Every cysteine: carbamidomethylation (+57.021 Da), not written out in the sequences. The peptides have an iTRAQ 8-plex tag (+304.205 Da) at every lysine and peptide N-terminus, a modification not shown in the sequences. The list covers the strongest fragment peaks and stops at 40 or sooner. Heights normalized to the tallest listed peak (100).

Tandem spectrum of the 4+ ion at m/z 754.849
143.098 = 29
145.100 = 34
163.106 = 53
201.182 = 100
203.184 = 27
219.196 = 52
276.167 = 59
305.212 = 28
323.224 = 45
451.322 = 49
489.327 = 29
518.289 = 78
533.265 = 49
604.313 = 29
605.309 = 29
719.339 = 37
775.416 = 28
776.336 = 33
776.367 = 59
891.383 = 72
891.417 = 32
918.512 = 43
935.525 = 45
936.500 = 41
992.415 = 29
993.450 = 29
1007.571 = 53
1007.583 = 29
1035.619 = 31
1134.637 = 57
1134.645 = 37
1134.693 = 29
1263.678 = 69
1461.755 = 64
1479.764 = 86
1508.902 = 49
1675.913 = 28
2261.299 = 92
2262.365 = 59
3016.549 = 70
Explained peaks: 276.167 [y2 +TR], 533.265 [y5 +AGE], 604.313 [y6 +A], 719.339 [y7 +D], 776.367 [y8 +G], 891.383 [y9 +N[+0.9840]], 992.415 [y10 +T], 936.500 [b6], 518.289 [b7++ +V], 1134.645 [b8 +V], 1263.678 [b9 +E], 1479.764 [b11 +SE], 918.512 [b6-H2O], 1461.755 [b11-H2O], 1675.913 [b13-H2O], 305.212 [whole tag]
Possible sequences:
1. RATSESVVESELTTDDTN[+0.9840]GDAAGETR, 0.90
Modifications: deamidation on N18
Theoretical neutral mass: 3015.4059 Da
Cleavages seen: 12 of 25
Protein match: Ribonuclease (Ahy_B08g089080, A0A444XWM2)
Residues: 227-252
Observed mass: 3015.367 Da
Stretches of unproven order: R1-S6, S10-E11, L12-D16, A22-E24, T25-R26

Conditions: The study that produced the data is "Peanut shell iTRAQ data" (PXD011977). Organism: Arachis hypogaea. Proteins were digested with trypsin. The instrument was TripleTOF 5600.